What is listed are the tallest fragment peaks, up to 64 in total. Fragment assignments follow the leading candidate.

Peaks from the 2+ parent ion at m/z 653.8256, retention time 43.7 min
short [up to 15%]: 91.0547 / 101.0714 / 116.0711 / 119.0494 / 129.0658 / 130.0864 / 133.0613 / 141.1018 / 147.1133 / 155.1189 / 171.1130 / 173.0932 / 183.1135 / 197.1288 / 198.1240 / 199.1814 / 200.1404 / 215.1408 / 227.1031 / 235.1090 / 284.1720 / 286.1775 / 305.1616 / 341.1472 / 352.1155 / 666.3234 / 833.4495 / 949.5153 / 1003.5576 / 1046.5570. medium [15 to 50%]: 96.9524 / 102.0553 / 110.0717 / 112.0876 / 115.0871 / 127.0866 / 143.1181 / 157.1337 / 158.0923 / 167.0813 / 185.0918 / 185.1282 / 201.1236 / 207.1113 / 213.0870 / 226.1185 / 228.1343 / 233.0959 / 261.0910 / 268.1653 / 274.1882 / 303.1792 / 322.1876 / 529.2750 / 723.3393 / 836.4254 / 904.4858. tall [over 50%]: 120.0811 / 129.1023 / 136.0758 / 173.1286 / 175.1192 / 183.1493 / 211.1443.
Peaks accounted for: {"102.0553": "a1", "112.0876": "imm R-17", "120.0811": "imm F", "158.0923": "y1-17", "175.1192": "y1", "228.1343": "int IGG", "233.0959": "a2", "261.0910": "b2", "305.1616": "y2-17", "322.1876": "y2", "666.3234": "y6", "723.3393": "y7", "836.4254": "y8", "949.5153": "y9", "1046.5570": "y10"}
Interpretation: EMPIIGGTGEFR (high)
Mods: none
Chemical formula: C57H91N15O18S
Monoisotopic mass: 1305.6387 Da
Mass error: -1.6 ppm
Matched intensity: 28%
Precursor neutral mass: 1305.637 Da
Order taken from the database: E1-M2, G7-E10

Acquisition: The digest was prepared with trypsin. The peptide ions were fragmented by HCD.